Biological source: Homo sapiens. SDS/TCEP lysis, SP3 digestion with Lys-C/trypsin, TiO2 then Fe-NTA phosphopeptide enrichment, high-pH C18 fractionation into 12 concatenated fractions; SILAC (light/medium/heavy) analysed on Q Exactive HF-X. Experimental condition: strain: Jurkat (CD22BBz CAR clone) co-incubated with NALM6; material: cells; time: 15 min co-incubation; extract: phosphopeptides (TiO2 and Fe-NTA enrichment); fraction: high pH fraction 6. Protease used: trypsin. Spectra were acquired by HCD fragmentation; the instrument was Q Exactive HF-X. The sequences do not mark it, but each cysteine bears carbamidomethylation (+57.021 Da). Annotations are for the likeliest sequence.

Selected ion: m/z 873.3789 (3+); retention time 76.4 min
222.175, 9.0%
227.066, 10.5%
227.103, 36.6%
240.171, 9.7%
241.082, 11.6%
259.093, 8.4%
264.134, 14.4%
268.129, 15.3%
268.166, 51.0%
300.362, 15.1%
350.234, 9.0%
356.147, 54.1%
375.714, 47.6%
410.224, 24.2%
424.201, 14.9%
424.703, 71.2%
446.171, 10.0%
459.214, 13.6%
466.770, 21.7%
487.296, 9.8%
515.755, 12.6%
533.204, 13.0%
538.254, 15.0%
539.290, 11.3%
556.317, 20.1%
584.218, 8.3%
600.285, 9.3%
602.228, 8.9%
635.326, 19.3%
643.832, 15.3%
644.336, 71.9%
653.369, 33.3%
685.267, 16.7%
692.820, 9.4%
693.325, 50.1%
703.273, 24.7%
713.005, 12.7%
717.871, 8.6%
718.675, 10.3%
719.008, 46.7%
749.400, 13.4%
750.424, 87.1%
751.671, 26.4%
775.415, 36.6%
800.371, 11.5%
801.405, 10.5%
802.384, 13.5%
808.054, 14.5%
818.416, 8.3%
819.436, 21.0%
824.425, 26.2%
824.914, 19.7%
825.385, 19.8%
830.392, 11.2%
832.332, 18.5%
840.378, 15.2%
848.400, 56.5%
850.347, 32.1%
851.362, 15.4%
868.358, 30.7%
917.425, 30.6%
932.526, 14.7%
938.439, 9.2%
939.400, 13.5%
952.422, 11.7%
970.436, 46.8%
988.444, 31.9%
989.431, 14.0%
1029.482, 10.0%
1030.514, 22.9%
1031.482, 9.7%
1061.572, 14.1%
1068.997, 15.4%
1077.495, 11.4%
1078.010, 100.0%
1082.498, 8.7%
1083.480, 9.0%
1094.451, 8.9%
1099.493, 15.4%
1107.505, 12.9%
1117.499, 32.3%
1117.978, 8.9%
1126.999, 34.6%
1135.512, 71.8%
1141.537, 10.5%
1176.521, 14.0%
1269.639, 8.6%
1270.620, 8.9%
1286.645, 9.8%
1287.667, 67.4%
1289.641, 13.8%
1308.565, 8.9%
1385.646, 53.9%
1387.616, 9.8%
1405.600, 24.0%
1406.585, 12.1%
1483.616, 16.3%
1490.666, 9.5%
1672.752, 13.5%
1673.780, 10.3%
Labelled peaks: 222.175 [y2 +AK[Label:2H(4)]]; 350.234 [y3 +Q]; 487.296 [y4 +H]; 848.400 [y7 +PPS[Phospho]]; 424.703 [y7++]; 1483.616 [y12]; 268.166 [b3 +APV]; 800.371 [b8]; 988.444 [b10 +ST]; 1135.512 [b11 +F]; 1490.666 [b14 +PEE]; 556.317 [y5-H3PO4]; 653.369 [y6-H3PO4]; 750.424 [y7-H3PO4]; 830.392 [y7-H2O]; 375.714 [y7-H3PO4++]; 917.425 [y8-H3PO4]; 459.214 [y8-H3PO4++]; 1030.514 [y9-H3PO4]; 515.755 [y9-H3PO4++]; 685.267 [y11-NH3++]; 1385.646 [y12-H3PO4]; 693.325 [y12-H3PO4++]; 1126.999 [y20-H3PO4++]; 1176.521 [y21-H3PO4++]; 970.436 [b10-H2O]; 1117.499 [b11-H2O]; 1672.752 [b16-H3PO4]; 240.171 [a3]; 227.103 [internal PE]; 241.082 [internal EE-H2O]; 259.093 [internal EE]; 356.147 [internal PEE]; 446.171 [internal PSTC]; 533.204 [internal PSTCS]
Candidate: APVPSTCSSTFPEELS[Phospho]PPS[Phospho]HQAK[Label:2H(4)] (99%)
Calculated mass: 2617.1111 Da
Intensity explained: 47%
Protein's organism: Homo sapiens
Residues the ladder does not order: A1-V3, P4-S8, S9-T10, P12-E14, L15-S16, P17-S19, A22-K23